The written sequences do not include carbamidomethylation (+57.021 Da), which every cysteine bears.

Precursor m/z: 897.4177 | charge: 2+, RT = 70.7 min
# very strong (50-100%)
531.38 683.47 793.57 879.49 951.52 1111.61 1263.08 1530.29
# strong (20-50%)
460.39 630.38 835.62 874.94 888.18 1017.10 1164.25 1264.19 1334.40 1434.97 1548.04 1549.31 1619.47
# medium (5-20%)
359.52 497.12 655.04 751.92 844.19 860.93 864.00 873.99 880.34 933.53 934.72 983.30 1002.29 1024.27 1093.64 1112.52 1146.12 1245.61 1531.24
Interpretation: LNGN[Ammonia-loss]DWCGTYVATIAR
Estimated confidence: 0.35
Other candidates: LN[Ammonia-loss]GNDWCGTYVATIAR (0.35)
The doubt is over which residue is modified.
Neutral mass: 1792.821 Da
Ion assignments, taking the likeliest candidate:
359.52: y3
460.39: y4
531.38: y5
630.38: y6
793.57: y7
951.52: y9
1111.61: y10
497.12: b5
683.47: b6
1164.25: b10
1334.40: b12
1619.47: b15
933.53: y9-H2O
1093.64: y10-H2O
983.30: b9-H2O
1245.61: b11-H2O
888.18: precursor-H2O++
1112.52: y10 13C

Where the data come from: The sample analysed here came from Verticillium longisporum. Experimental condition: strain: Vl43; material: culture supernatant (exoproteome); medium: simulated xylem medium; time: 4 days in test medium after 4 days pre-culture. The digestion used trypsin. Instrument: LTQ Orbitrap Velos (fragmentation by CID). Fragment tolerance: 0.5 m/z.